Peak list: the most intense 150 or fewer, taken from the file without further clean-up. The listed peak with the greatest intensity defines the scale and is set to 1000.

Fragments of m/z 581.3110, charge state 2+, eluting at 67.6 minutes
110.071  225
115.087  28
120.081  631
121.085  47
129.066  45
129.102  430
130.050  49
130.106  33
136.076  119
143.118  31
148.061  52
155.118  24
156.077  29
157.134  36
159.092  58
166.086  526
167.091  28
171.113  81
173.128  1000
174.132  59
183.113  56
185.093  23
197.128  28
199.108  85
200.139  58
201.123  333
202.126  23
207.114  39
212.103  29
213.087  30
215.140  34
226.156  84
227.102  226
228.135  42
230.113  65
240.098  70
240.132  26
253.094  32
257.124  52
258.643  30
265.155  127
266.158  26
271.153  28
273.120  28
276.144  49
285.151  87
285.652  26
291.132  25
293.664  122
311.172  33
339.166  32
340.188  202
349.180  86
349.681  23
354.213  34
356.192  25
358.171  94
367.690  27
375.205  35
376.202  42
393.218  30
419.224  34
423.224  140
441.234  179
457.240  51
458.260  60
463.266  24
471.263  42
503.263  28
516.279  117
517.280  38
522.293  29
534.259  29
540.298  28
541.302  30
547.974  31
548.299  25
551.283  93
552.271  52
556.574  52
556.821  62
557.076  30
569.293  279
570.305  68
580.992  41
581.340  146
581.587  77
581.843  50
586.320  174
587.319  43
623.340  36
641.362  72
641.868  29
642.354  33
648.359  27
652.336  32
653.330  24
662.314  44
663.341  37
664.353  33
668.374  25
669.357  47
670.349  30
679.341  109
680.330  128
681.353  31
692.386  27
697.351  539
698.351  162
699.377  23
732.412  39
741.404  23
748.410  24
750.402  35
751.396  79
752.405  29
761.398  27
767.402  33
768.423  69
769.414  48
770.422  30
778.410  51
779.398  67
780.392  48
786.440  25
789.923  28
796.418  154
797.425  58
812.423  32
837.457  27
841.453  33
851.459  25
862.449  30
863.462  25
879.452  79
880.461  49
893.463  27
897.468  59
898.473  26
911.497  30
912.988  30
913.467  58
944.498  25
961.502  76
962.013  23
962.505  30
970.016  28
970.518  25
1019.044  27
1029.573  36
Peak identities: 166.086 y1+ | 265.155 y2+ | 393.218 y3+ | 961.502 y8+ | 201.123 b2+ | 540.298 b5+ | 769.414 b7+ | 897.468 b8+ | 375.205 y3-H2O+ | 503.263 y4-H2O+ | 183.113 b2-H2O+ | 522.293 b5-H2O+ | 623.340 b6-H2O+ | 751.396 b7-H2O+ | 879.452 b8-H2O+ | 173.128 a2+ | 340.188 int PEL | 356.192 int QQV | 358.171 int TQQ | 441.234 int PELT | 457.240 int TQQV | 569.293 int PELTQ | 697.351 int PELTQQ | 120.081 imm(F) | 121.085 imm(F) isotope | 167.091 y1+ isotope | 174.132 a2+ isotope | 202.126 b2+ isotope | 266.158 y2+ isotope | 698.351 int PELTQQ isotope | 752.405 b7-H2O+ isotope | 770.422 b7+ isotope | 880.461 b8-H2O+ isotope | 898.473 b8+ isotope | 962.505 y8+ isotope
Putative peptide: TVPELTQQVF
ID confidence: very high
Monoisotopic mass: 1160.6077 Da | Mass error: -0.3 ppm | Explained intensity: 45% | Bonds covered: 5 of 9 | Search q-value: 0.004 | Source protein: Tubulin beta chain (TUBB, P07437) | Position in protein: 285-294 | Organism: Homo sapiens

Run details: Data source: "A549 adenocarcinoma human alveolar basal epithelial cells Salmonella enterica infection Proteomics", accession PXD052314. Species in the dataset: Escherichia coli and Homo sapiens. Sample conditions: strain: A549; material: cells. The analysis was done without digesting the sample with a protease. Instrument: Orbitrap Exploris 480, HCD.